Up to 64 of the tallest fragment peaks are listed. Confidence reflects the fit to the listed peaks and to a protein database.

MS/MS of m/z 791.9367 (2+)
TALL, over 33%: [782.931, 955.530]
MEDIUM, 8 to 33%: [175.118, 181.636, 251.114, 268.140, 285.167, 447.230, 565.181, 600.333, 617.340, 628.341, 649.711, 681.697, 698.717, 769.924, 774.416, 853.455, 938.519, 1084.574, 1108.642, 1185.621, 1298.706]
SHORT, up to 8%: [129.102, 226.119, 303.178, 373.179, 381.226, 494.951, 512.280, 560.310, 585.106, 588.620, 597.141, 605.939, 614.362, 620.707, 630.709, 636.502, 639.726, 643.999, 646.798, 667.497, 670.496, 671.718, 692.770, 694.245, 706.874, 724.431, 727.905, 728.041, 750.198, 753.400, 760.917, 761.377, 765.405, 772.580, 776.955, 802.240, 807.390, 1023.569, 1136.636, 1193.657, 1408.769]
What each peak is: 175.12 is y1 +R | 303.18 is y2 +Q | 447.23 is y4 +GS | 560.31 is y5 +L | 617.34 is y6 +G | 955.53 is y9 +PQL | 1084.57 is y10 +E | 1185.62 is y11 +T | 1298.71 is y12 +L | 727.91 is y13^2 +R | 285.17 is b2 +QR | 628.34 is b5 +LTE | 853.46 is b7 +PQ | 1023.57 is b9 +LG | 512.28 is b9^2 | 1136.64 is b10 +L | 1193.66 is b11 +G | 1408.77 is b13 +SQ | 373.18 is y3-17 | 938.52 is y9-17 | 268.14 is b2-17 | 381.23 is b3-17 | 1108.64 is a10 | 782.93 is precursor-18^2 | 226.12 is int(PQ)
Best match: QRLTEPQLGLGSQR [confident]
Formula: C66H115N23O22
Mass error: +0.1 ppm
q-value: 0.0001
Source protein: Stromal interaction molecule 1 (Stim1, P70302)
Measured neutral mass: 1581.859 Da
Order taken from the database: P6-Q7

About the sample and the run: This one is from Mus musculus. Conditions of this sample: material: keratinocytes; genotype: Cre-inducible TurboID-MAP3K1 transgenic. Protease for the digest: trypsin. Fragmentation by HCD; spectra measured on Orbitrap Eclipse.